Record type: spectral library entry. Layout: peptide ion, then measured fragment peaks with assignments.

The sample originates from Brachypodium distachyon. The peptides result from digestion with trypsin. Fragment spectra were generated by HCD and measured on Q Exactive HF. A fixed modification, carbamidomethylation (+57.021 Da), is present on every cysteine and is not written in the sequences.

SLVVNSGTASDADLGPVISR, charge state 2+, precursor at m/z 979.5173
110.071 6
120.081 7
129.102 23
147.113 6
171.149 8 "int. VV-CO"
173.129 28 "a2"
175.119 18 "y1"
199.144 8 "int. VV"
201.123 93 "b2"
202.083 6 "int. NS"
204.086 8
214.118 7 "int. VN"
255.171 14
262.151 30 "y2"
300.192 100 "b3"
301.152 6 "int. VNS"
302.623 10
302.668 21
313.186 8 "int. VVN"
375.234 20 "y3"
399.258 15 "b4"
571.356 20 "y5"
628.379 45 "y6"
741.469 35 "y7"
856.489 12 "y8"
927.527 23 "y9"
1042.549 17 "y10"
1129.589 40 "y11"
1131.575 8
1200.625 26 "y12"
1201.611 12
1301.674 15 "y13"
1302.657 10
1358.693 32 "y14"
1445.719 28 "y15"
1542.729 7 "y16-NH3"
1543.708 6
1559.771 30 "y16"
1561.728 7
1658.802 11
Assignment confidence: very high

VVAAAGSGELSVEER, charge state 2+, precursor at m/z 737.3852
115.087 9 "int. AA-CO"
129.102 42
136.076 12
143.081 13 "int. AA"
171.114 18 "int. VA"
171.149 75 "a2"
175.119 34 "y1"
178.159 9
181.059 12
199.144 76 "b2"
214.119 13 "int. AAA"
215.914 100
216.097 37 "int. AGS"
225.597 10
228.539 9
242.149 22 "int. VAA"
270.181 58 "b3"
284.265 11
285.195 18
287.137 11 "y2-NH3"
302.651 52
304.163 21 "y2"
313.186 28 "int. VAAA"
313.223 15 "a4"
341.218 33 "b4"
500.663 11
619.304 27 "y5"
663.561 11
732.393 20 "y6"
873.860 12
918.452 30 "y8"
1005.480 29 "y9"
1062.507 87 "y10"
1133.543 59 "y11"
1204.577 29 "y12"
1275.594 35
Assignment confidence: very high